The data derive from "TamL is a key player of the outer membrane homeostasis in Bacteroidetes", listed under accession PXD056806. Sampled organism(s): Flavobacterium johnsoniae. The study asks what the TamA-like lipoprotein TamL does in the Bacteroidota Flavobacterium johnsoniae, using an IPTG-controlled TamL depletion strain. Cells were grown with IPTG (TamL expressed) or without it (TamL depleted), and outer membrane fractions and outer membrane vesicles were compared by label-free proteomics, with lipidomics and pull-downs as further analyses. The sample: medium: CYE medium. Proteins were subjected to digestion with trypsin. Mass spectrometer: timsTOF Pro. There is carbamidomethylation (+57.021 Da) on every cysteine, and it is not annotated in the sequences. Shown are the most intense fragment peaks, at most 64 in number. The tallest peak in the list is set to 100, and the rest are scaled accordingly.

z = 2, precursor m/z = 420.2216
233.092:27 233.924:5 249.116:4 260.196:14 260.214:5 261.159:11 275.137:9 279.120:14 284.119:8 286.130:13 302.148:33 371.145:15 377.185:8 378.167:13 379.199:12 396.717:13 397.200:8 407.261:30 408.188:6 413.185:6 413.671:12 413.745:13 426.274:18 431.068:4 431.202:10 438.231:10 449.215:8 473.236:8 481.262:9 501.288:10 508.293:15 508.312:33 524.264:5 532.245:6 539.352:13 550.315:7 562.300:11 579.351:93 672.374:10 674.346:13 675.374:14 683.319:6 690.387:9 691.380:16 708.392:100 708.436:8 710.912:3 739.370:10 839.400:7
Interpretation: MEATFLK
ID confidence: 0.99
PTMs: none; Molecular formula: C38H62N8O11S; Share of listed intensity explained: 43%; Cleavages seen: 5 of 6; Protein match: Nicotinate phosphoribosyltransferase (pncB, A0A1M5P343); Protein positions: 14-20; Species: Flavobacterium johnsoniae; Residues the ladder does not order: L6-K7
Peak annotations: 260.196 y2 | 407.261 y3 | 508.312 y4 | 579.351 y5 | 708.392 y6 | 690.387 y6-H2O | 233.092 a2 | 261.159 int FL